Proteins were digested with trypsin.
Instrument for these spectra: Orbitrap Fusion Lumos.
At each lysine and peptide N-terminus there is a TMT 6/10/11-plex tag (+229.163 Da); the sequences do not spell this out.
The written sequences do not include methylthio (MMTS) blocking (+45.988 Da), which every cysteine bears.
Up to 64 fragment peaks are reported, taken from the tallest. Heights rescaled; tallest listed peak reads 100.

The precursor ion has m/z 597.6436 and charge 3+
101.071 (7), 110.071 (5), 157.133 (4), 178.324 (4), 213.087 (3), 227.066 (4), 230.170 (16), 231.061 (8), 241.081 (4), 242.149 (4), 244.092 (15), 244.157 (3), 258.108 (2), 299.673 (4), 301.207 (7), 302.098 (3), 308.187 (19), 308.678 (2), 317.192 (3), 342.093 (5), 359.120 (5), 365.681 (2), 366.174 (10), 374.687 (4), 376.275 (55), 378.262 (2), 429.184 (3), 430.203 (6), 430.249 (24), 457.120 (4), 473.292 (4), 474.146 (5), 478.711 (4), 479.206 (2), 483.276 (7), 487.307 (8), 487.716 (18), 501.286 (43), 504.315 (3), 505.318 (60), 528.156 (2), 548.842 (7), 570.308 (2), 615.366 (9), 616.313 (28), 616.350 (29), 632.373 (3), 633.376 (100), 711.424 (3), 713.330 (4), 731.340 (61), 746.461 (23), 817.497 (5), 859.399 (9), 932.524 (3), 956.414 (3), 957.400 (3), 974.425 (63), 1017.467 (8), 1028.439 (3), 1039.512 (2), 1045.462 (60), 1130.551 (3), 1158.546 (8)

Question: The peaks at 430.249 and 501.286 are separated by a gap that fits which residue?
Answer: For a gap of 71.037, the match is alanine (A), with residue mass 71.037.

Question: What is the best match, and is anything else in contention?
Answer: AEAN(deam)DQDAIQEK (99%)

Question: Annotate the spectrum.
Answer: 101.071 (Q immonium), 230.170 (cleaved tag), 231.061 (int. N(deam)D), 242.149 (int. IQ), 244.092 (int. DQ), 244.157 (y2-H2O++), 258.108 (int. QE), 301.207 (b1+), 302.098 (int. AN(deam)D), 308.187 (y3-H2O++), 308.678 (y3-NH3++), 317.192 (y3++), 359.120 (int. N(deam)DQ), 376.275 (y1+), 430.249 (b2+), 473.292 (a3+), 474.146 (int. N(deam)DQD), 483.276 (b3-H2O+), 487.307 (y2-H2O+), 501.286 (b3+), 505.318 (y2+), 615.366 (y3-H2O+), 616.313 (b4+), 616.350 (y3-NH3+), 633.376 (y3+), 713.330 (b5-H2O+), 731.340 (b5+), 746.461 (y4+), 817.497 (y5+), 859.399 (b6+), 932.524 (y6+), 956.414 (b7-H2O+), 957.400 (b7-NH3+), 974.425 (b7+), 1017.467 (a8+), 1028.439 (b8-NH3+), 1045.462 (b8+), 1130.551 (a9+), 1158.546 (b9+)